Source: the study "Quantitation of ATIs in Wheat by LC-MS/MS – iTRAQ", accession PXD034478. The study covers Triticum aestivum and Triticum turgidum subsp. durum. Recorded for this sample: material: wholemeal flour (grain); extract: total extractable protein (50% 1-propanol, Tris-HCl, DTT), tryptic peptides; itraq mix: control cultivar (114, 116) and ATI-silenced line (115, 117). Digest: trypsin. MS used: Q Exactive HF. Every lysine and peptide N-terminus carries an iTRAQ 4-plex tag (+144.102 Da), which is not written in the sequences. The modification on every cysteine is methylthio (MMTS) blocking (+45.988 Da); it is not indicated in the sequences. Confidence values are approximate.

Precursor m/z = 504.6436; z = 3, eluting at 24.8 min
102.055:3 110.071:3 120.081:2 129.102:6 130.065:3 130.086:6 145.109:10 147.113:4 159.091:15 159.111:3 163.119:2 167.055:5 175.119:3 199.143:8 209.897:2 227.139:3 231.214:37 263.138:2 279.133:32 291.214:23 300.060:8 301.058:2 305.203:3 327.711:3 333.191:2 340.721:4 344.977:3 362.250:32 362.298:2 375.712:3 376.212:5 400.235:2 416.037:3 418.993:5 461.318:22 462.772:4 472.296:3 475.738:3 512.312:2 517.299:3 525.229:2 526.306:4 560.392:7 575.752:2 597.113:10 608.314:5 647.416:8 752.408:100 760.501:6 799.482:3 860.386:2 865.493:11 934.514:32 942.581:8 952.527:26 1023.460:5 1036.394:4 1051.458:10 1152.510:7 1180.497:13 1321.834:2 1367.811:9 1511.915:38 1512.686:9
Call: GKYDLSVVAK
Confidence: very strong, 99%
Elemental formula: C61[13C]9H118N15[15N]3O18
Error: +0.3 ppm
Matched intensity: 54%
Cleavages seen: 6 of 9
Order not shown by the fragments: G1-D4
Ions assigned: 291.214 = y1; 362.250 = y2; 461.318 = y3; 560.392 = y4; 647.416 = y5; 760.501 = y6; 752.408 = b4; 865.493 = b5; 952.527 = b6; 526.306 = b7^2; 934.514 = b6-18; 517.299 = b7-18^2; 1511.915 = precursor; 199.143 = int(VV); 145.109 = tag ion